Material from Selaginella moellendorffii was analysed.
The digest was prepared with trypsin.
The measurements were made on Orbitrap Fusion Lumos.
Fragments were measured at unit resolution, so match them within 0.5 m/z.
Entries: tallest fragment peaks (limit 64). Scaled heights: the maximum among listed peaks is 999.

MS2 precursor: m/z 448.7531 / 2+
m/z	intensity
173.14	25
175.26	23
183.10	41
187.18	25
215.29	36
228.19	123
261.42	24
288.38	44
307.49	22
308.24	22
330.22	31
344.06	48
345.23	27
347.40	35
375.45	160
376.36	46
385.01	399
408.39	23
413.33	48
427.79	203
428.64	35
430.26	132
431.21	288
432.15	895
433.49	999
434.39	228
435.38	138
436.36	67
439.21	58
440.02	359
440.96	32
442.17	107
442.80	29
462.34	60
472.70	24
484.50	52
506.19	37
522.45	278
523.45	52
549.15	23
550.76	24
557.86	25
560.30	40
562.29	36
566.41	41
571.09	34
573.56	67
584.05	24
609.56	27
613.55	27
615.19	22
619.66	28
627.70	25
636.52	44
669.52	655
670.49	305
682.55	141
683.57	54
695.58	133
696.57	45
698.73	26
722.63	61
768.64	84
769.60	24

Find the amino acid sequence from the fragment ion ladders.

The 2+ precursor at m/z 448.7531 corresponds to a neutral mass of 895.492 Da.

The y-ion series, read from the C-terminus, with a start of 19.018 (water plus a proton):
y1 175.26: +156.24 = R
y2 288.38: +113.12 = L/I
y3 435.38: +147.00 = F
y4 522.45: +87.07 = S
y5 669.52: +147.07 = F
y6 768.64: +99.12 = V
Final y -> MH+: 127.86 = possibly K/Q, or A + G (order not shown)

In the b series, reading runs from the N-terminus and begins at a proton (1.007):
b? 228.19: +227.18 = possibly A + R, or K/Q + V, or L/I + N (order not shown)
b? 375.45: +147.26 = F
b? 462.34: +86.89 = S
b? 609.56: +147.22 = F
b? 722.63: +113.07 = L/I
From the last b ion up to MH+ less water: 155.86 = R

So far the sequence reads [127.86]VFSFLR, with masses in place of the unread parts. Leu and Ile weigh the same, so both are written L.

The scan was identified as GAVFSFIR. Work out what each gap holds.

127.86 = GA (calculated 128.059)
Calculated mass 895.492 Da; observed 895.492 Da.

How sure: 99%
Fragment annotation: 175.26 y(1), 228.19 b(3), 288.38 y(2), 375.45 b(4), 376.36 b(4) 13C, 385.01 y(6)^2+, 435.38 y(3), 440.02 precursor-18^2+, 462.34 b(5), 522.45 y(4), 523.45 y(4) 13C, 609.56 b(6), 669.52 y(5), 670.49 y(5) 13C, 722.63 b(7), 768.64 y(6), 769.60 y(6) 13C